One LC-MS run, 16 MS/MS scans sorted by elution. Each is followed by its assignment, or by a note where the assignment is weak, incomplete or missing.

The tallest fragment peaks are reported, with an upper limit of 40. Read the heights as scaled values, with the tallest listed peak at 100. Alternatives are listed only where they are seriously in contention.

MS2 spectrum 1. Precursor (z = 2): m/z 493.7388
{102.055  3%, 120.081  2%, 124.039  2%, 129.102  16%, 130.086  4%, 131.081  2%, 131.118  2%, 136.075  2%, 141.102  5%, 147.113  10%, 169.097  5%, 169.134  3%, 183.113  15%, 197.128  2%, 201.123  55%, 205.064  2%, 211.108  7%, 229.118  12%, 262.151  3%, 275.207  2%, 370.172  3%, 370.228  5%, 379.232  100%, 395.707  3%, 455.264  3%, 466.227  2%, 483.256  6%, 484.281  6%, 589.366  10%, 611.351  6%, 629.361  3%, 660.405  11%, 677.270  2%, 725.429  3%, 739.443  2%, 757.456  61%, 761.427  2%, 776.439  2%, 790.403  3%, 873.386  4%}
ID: none found

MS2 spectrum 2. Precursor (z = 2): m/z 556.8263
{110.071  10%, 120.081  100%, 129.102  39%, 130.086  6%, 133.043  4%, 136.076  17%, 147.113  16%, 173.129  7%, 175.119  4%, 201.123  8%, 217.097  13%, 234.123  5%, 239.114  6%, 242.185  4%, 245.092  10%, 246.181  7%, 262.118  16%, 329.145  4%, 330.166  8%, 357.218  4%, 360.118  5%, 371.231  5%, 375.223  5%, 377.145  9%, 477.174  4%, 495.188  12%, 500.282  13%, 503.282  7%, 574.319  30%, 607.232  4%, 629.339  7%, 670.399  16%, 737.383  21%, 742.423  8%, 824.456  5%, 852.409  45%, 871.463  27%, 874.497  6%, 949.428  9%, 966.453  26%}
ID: not identified
Some peaks fit a peptide that may have been co-isolated: FNDYAQEVK, 2+, precursor 557.26. Ions: y1+ (147.11), y2+ (246.18), b2+ (262.12), y3+ (375.22), b3+ (377.15), y4+ (503.28), y5+ (574.32), y6+ (737.38), y7+ (852.41), y8+ (966.45)

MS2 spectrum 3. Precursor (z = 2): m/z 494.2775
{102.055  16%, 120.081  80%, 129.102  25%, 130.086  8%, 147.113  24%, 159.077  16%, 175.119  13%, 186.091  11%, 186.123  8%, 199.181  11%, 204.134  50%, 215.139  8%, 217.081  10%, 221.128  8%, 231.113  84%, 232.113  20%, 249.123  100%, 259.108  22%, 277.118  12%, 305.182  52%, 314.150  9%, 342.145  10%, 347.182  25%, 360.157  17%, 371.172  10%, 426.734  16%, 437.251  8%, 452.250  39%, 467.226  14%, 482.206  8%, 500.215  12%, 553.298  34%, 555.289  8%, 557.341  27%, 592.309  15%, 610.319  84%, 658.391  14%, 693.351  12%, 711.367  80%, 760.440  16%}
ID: TDITPAITR
Chance of being right: 80%
Peak identities: y5+ (557.34), y6+ (658.39), y1+ (175.12), b2+ (217.08)
Probable second peptide in the scan: EFTGTFTGK, 2+, precursor 494.24. Ions: y1+ (147.11), y2+ (204.13), b2+ (277.12), y3+ (305.18), y4+ (452.25), y5+ (553.30), y6+ (610.32), y7+ (711.37)

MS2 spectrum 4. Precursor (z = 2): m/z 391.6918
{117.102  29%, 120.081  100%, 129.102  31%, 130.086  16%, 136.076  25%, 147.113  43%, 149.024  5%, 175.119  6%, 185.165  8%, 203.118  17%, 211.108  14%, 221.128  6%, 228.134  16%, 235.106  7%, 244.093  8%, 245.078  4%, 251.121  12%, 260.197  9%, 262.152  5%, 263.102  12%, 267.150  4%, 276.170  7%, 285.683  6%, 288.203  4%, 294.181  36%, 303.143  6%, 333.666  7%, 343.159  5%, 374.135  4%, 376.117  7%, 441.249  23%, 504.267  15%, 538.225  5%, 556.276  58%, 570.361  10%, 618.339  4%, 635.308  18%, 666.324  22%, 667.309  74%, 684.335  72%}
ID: unknown

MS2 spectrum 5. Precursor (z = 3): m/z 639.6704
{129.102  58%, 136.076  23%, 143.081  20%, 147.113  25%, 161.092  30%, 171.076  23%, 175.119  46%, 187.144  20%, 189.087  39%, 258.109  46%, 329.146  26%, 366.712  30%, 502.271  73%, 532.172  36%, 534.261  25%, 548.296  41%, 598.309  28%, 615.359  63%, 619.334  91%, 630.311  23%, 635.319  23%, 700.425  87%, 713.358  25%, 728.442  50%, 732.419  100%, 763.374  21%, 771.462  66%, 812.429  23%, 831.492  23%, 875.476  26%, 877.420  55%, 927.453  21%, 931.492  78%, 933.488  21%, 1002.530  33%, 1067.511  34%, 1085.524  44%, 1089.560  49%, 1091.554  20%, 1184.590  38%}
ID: unknown
Some peaks fit a peptide that may have been co-isolated: STSAC(+57.02)APTIEIK, 2+, precursor 639.33. Ions: y1+ (147.11), b2+ (189.09), y6+ (700.43), y7+ (771.46), y8+ (931.49), y9+ (1002.53), y10+ (1089.56)

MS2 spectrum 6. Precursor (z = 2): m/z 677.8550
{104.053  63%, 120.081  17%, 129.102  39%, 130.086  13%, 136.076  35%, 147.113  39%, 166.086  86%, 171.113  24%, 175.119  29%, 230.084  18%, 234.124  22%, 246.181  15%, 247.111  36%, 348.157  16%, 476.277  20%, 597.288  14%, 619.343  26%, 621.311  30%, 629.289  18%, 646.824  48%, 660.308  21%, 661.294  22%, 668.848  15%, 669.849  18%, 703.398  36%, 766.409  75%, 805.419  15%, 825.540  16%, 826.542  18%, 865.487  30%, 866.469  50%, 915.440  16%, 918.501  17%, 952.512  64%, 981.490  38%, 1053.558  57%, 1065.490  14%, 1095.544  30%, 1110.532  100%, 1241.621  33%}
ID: none found

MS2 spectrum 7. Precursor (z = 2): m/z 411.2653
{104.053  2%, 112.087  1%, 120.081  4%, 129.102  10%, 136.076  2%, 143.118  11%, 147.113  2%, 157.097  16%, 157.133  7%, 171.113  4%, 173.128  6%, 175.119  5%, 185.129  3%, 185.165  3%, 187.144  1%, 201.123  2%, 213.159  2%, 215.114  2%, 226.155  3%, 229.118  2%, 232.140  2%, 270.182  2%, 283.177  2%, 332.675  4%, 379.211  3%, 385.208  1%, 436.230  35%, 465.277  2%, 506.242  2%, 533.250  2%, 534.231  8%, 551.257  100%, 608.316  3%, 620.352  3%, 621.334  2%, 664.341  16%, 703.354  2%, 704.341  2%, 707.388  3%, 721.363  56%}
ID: unassigned

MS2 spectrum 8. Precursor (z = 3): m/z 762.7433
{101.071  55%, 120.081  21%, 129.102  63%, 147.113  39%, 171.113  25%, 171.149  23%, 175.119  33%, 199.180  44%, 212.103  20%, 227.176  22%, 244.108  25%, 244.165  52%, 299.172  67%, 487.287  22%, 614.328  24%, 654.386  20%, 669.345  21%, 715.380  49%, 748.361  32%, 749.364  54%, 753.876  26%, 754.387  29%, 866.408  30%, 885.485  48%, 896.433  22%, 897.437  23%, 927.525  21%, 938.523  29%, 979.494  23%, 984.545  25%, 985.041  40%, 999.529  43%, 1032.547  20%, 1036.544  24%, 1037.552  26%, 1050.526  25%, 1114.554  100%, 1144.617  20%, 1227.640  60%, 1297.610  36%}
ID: no peptide assigned
Some peaks fit a peptide that may have been co-isolated: IGQLDNGLTYYIR, 2+, precursor 763.41. Ions: b2+ (171.11), y1+ (175.12), b3+ (299.17), y4+ (614.33), y5+ (715.38), y7+ (885.49), y8+ (999.53), y9+ (1114.55), y10+ (1227.64)

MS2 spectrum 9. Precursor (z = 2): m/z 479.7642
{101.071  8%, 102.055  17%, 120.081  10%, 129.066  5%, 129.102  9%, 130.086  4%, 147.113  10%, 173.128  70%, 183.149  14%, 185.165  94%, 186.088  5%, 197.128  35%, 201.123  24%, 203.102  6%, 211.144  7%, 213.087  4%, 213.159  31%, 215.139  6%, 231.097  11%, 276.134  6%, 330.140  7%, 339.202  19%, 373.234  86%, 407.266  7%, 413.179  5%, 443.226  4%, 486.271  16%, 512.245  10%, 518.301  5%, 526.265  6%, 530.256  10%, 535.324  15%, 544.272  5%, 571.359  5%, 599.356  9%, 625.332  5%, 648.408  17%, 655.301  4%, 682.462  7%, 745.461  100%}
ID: TLTIGYYK
Chance of being right: 65%
Peak identities: b2-H2O+ (197.13), y1+ (147.11), y4+ (530.26), y1-H2O+ (129.10), b2+ (215.14), y1-NH3+ (130.09)
Probable second peptide in the scan: IVPLQFLK, 2+, precursor 479.31. Ions: b2+ (213.16), y3+ (407.27), y4+ (535.32), y5+ (648.41), y6+ (745.46)

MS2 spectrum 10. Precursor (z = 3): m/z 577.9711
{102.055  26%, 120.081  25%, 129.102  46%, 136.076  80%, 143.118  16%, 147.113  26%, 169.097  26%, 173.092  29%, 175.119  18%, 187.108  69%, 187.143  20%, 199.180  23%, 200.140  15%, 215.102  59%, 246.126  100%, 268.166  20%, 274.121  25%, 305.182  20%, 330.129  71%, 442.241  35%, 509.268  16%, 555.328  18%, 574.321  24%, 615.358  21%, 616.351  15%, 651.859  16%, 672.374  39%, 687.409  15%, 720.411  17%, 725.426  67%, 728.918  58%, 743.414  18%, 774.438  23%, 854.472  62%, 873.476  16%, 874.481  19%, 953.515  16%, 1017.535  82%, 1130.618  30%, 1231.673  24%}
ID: no peptide assigned

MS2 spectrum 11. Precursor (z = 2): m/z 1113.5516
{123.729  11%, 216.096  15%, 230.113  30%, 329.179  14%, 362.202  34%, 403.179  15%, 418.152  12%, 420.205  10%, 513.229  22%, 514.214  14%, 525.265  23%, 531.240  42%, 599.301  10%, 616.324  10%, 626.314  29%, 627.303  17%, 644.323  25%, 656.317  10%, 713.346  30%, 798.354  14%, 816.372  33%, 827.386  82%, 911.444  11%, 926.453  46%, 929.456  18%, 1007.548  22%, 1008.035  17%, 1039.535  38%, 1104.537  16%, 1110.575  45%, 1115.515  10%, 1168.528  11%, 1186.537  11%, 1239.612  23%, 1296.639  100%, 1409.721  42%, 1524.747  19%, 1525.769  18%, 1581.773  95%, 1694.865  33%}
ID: no peptide assigned

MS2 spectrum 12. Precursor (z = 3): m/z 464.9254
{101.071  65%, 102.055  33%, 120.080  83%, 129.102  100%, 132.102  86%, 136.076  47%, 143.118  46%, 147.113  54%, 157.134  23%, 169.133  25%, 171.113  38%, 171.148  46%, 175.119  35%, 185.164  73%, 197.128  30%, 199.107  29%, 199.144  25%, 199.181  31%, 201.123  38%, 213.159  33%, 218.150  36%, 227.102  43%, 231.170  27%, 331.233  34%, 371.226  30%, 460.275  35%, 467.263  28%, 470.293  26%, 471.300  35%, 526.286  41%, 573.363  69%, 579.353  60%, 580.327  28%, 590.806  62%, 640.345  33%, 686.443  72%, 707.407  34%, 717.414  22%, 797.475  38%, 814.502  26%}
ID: unidentified
Some peaks fit a peptide that may have been co-isolated: TPPVAIQLLELAK, 3+, precursor 464.95. Ions: y1+ (147.11), b2+ (199.11), y2+ (218.15), y3+ (331.23), y4+ (460.28), y5+ (573.36), b6+ (579.35), y6+ (686.44), b7+ (707.41), y7+ (814.50)

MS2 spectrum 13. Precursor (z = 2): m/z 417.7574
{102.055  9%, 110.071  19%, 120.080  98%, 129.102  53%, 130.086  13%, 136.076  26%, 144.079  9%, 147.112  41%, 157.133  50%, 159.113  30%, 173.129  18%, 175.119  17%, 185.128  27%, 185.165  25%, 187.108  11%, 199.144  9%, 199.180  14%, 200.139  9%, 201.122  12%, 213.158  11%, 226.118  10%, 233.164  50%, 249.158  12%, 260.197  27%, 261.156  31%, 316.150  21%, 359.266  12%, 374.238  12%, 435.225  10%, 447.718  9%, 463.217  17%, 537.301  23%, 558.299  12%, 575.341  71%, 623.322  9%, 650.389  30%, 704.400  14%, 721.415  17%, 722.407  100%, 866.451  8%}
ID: LALYINK
Chance of being right: 95%
Chemical formula: C40H67N9O10
Calculated mass: 833.5011 Da
Share of listed intensity explained: 34%
Bonds covered: 6 of 6
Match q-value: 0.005
Peak identities: y1-H2O+ (129.10), a2+ (157.13), y1+ (147.11), y2+ (261.16), y5+ (650.39), b2+ (185.13), immonium Y (136.08), y4+ (537.30), y6+ (721.42), y6-NH3+ (704.40), y1-NH3+ (130.09), y3+ (374.24)

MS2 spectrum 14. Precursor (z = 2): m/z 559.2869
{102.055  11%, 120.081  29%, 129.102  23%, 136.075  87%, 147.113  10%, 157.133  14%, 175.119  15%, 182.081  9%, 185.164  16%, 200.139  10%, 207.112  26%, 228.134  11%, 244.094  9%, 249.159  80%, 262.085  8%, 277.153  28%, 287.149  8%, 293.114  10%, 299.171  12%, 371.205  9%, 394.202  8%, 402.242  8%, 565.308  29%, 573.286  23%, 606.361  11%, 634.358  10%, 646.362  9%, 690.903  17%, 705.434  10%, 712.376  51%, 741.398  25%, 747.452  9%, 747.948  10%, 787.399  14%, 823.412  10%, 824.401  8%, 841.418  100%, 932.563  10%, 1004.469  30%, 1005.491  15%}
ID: LYEFYQVR
Chance of being right: 95%
Chemical formula: C54H76N12O14
Calculated mass: 1116.5604 Da
Share of listed intensity explained: 62%
Bonds covered: 6 of 7
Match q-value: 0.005
Peak identities: y6+ (841.42), immonium Y (136.08), a2+ (249.16), y5+ (712.38), y7+ (1004.47), immonium F (120.08), y4+ (565.31), b2+ (277.15), y1+ (175.12), immonium E (102.06), internal-QV (228.13), internal-YE (293.11), y6-H2O+ (823.41), internal-QV-CO (200.14), y3+ (402.24), y6-NH3+ (824.40)

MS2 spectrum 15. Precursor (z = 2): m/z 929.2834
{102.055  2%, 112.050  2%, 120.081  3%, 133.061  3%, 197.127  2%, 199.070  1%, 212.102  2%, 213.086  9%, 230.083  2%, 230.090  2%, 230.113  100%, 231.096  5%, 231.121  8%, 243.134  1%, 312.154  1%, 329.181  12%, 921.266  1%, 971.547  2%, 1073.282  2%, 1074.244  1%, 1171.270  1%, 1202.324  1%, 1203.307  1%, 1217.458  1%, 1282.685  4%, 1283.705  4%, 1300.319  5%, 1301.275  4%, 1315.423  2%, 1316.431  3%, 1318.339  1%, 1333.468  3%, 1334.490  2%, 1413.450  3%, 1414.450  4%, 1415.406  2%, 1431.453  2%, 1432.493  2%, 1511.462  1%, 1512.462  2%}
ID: unknown

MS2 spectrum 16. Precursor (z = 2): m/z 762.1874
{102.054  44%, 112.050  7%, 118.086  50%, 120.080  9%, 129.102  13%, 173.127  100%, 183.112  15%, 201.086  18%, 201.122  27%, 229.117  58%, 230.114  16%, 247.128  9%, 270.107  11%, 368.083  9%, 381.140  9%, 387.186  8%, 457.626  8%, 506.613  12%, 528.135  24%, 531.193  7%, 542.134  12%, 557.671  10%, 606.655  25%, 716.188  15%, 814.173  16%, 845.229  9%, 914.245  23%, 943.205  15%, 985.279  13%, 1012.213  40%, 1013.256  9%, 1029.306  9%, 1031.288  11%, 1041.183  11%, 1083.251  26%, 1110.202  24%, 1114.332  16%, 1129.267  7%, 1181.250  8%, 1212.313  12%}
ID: no confident match

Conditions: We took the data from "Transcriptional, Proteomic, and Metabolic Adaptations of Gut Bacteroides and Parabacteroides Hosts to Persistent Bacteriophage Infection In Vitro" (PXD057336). Digested with trypsin. Tandem mass spectra were obtained on Orbitrap Exploris 480 by means of HCD fragmentation.